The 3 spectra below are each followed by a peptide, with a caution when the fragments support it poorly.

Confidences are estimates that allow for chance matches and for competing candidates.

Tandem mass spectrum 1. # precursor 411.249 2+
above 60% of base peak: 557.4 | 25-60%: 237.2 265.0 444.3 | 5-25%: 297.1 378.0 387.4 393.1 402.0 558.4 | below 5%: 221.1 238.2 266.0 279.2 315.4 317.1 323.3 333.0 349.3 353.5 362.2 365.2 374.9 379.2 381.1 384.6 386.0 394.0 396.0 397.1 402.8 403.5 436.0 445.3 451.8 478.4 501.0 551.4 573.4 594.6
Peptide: TYIGVLR - 80%; alternatively none of these - 20%
Fragment assignments: a2 (237.2), b2 (265.0), b3 (378.0), b3 isotope (379.2), y3 (387.4), p-H2O^2 (402.0), y4 (444.3), y4 isotope (445.3), y5 (557.4), y5 isotope (558.4)

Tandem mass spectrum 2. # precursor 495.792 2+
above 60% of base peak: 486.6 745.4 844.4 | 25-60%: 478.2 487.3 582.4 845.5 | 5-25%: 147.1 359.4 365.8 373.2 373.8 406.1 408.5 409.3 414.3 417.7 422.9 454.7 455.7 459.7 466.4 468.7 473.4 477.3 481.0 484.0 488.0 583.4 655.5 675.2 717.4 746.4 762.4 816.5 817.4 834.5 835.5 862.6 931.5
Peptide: RPLSQYVK - 95%
Calculated mass: 989.5658 Da
Explained intensity: 60%
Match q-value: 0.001
Fragment assignments: y1 (147.1), b6^2 (373.2), y3 (409.3), y7^2 (417.7), b7^2 (422.9), p-H2O^2 (486.6), b5 (582.4), b5 isotope (583.4), a6 (717.4), b6 (745.4), b6 isotope (746.4), y7-H2O or a7 (816.5), y7 (834.5), b7 (844.4), b7 isotope (845.5)

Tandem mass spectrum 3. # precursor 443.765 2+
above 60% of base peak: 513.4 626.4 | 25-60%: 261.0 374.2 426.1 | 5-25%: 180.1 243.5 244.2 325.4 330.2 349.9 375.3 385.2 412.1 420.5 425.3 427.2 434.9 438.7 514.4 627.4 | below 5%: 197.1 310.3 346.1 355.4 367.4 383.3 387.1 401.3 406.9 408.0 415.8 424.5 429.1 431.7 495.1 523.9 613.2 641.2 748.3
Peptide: LM[+15.9949]IPGLAR - 99%
Calculated mass: 885.5106 Da
Explained intensity: 62%
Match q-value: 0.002
Fragment assignments: b2 (261.0), a3 (346.1), b3 (374.2), b3 isotope (375.3), p-H2O^2 (434.9), y5 (513.4), y5 isotope (514.4), y6 (626.4), y6 isotope (627.4), b6 (641.2)

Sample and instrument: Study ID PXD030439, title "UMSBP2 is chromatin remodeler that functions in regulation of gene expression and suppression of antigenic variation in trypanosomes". organism=Trypanosoma brucei. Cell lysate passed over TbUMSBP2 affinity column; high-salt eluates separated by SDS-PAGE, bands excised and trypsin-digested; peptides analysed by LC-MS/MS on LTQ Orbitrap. Experimental condition: material: cell lysate; treatment: affinity pull-down with TbUMSBP2 bait; extract: high-salt eluate, SDS-PAGE gel band, tryptic digest. Proteins were subjected to digestion with trypsin. Fragment spectra were generated by CID and measured on LTQ Orbitrap. Expect fragment mass errors of up to 0.5 m/z.